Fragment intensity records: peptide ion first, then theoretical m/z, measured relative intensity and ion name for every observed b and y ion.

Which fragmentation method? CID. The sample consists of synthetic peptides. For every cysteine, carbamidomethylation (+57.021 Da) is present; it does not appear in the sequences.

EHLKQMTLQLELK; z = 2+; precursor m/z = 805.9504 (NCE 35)
[260.20, 0.10] "y2"
[267.11, 0.18] "b2"
[372.24, 0.02] "y6²⁺"
[380.19, 0.31] "b3"
[384.20, 0.02] "b6²⁺"
[389.24, 0.11] "y3"
[488.28, 0.05] "y8²⁺"
[491.26, 0.08] "b8²⁺"
[502.32, 0.21] "y4"
[508.29, 0.09] "b4"
[552.31, 0.03] "y9²⁺"
[555.29, 0.05] "b9²⁺"
[611.83, 0.03] "b10²⁺"
[616.36, 0.09] "y10²⁺"
[630.38, 0.17] "y5"
[636.35, 0.09] "b5"
[672.90, 0.24] "y11²⁺"
[676.36, 0.24] "b11²⁺"
[732.90, 0.27] "b12²⁺"
[741.43, 1.00] "y12²⁺"
[743.47, 0.23] "y6"
[767.39, 0.11] "b6"
[844.51, 0.30] "y7"
[868.43, 0.03] "b7"
[975.55, 0.61] "y8"
[981.52, 0.09] "b8"
[1103.61, 0.97] "y9"
[1109.58, 0.07] "b9"
[1222.66, 0.11] "b10"
[1231.71, 0.59] "y10"
[1344.79, 0.32] "y11"
[1351.70, 0.22] "b11"
[1464.79, 0.08] "b12"
[1481.85, 0.01] "y12"

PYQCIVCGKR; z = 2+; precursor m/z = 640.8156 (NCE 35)
[261.12, 0.21] "b2"
[303.21, 0.02] "y2"
[310.17, 0.01] "y5²⁺"
[360.24, 0.18] "y3"
[366.71, 0.01] "y6²⁺"
[389.18, 0.40] "b3"
[446.73, 0.02] "y7²⁺"
[510.76, 0.39] "y8²⁺"
[520.27, 0.59] "y4"
[549.21, 0.20] "b4"
[592.29, 0.72] "y9²⁺"
[619.33, 0.81] "y5"
[662.30, 0.14] "b5"
[732.42, 0.40] "y6"
[761.37, 0.17] "b6"
[892.45, 1.00] "y7"
[921.40, 0.09] "b7"
[978.42, 0.03] "b8"
[1020.51, 0.67] "y8"
[1106.51, 0.19] "b9"
[1183.57, 0.07] "y9"

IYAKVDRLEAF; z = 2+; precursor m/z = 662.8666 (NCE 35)
[237.12, 0.15] "y2"
[277.15, 0.42] "b2"
[288.18, 0.02] "b5²⁺"
[318.18, 0.12] "y5²⁺"
[348.19, 0.20] "b3"
[366.17, 0.14] "y3"
[423.75, 0.10] "b7²⁺"
[425.23, 0.05] "y7²⁺"
[476.29, 0.17] "b4"
[479.25, 0.93] "y4"
[480.29, 0.58] "b8²⁺"
[489.27, 0.18] "y8²⁺"
[524.79, 0.78] "y9²⁺"
[544.81, 0.66] "b9²⁺"
[575.36, 0.36] "b5"
[580.33, 0.91] "b10²⁺"
[606.32, 0.66] "y10²⁺"
[635.35, 0.66] "y5"
[690.38, 0.21] "b6"
[750.38, 0.54] "y6"
[846.48, 0.11] "b7"
[849.45, 1.00] "y7"
[959.57, 0.15] "b8"
[977.54, 0.23] "y8"
[1048.58, 0.48] "y9"
[1088.61, 0.11] "b9"
[1159.65, 0.09] "b10"